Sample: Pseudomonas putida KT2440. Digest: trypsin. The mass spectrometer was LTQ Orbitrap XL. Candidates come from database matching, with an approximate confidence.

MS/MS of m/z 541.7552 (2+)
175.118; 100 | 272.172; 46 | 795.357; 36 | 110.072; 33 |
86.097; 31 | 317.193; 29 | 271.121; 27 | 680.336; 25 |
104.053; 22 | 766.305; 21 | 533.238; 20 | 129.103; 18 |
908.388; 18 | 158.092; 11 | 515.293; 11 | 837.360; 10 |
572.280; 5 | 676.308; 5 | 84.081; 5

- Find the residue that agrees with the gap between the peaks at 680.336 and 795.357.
  The gap equals 115.021 and corresponds to aspartate (D), which has a residue mass of 115.027.

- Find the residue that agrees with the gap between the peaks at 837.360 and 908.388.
  The step is 71.028; alanine (A) has residue mass 71.037 and matches it.

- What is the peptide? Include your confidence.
  MRDYAEAAR
Probability: 0.99

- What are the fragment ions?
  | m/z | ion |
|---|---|
| 175.118 | y(1) |
| 317.193 | y(3) |
| 680.336 | y(6) |
| 795.357 | y(7) |
| 766.305 | b(6) |
| 837.360 | b(7) |
| 908.388 | b(8) |
| 158.092 | y(1)-NH3 |
| 271.121 | b(2)-NH3 |
| 533.238 | parent-NH3(2+) |
| 104.053 | immonium M |

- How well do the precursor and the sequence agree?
  Calc. m/z 541.7560, error -1.5 ppm.